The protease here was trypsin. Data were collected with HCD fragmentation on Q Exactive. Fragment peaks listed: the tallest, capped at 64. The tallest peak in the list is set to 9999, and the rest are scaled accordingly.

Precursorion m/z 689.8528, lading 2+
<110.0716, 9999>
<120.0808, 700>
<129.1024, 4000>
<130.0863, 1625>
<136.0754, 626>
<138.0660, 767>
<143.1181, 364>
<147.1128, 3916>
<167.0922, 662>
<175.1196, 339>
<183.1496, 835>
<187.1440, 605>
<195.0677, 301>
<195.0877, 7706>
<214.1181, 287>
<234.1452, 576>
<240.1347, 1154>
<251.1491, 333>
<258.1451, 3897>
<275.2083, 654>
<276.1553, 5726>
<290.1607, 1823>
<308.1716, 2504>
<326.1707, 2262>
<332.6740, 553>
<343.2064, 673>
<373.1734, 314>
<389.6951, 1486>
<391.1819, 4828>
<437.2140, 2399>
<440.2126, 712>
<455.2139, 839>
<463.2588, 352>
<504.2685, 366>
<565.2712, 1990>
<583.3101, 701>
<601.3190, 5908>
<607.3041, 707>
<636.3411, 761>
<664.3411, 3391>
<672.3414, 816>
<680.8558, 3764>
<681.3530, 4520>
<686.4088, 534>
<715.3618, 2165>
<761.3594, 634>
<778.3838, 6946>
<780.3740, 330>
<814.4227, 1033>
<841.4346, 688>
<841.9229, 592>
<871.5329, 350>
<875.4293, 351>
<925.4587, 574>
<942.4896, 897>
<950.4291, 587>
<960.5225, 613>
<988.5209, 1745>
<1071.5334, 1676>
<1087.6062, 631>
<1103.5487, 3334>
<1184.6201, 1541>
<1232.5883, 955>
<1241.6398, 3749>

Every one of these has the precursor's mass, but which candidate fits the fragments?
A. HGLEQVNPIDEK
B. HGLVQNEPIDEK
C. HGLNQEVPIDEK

The answer is A.

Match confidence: 99%
Ions assigned: 110.07: imm H | 129.10: y1-H2O | 130.09: y1-NH3 | 147.11: y1 | 167.09: a2 | 195.09: b2 | 214.12: int(VN) | 258.15: y2-H2O | 276.16: y2 | 290.16: b3-H2O | 308.17: b3 | 326.17: int(PID) | 332.67: b6²⁺ | 373.17: y3-H2O | 389.70: b7²⁺ | 391.18: y3 | 437.21: b4 | 440.21: int(NPID) | 455.21: int(PIDE) | 504.27: y4 | 565.27: b5 | 583.31: y5-H2O | 601.32: y5 | 664.34: b6 | 715.36: y6 | 761.36: b7-NH3 | 778.38: b7 | 814.42: y7 | 875.43: b8 | 925.46: y8-NH3 | 942.49: y8 | 960.52: a9 | 988.52: b9 | 1071.53: y9 | 1103.55: b10 | 1184.62: y10 | 1232.59: b11 | 1241.64: y11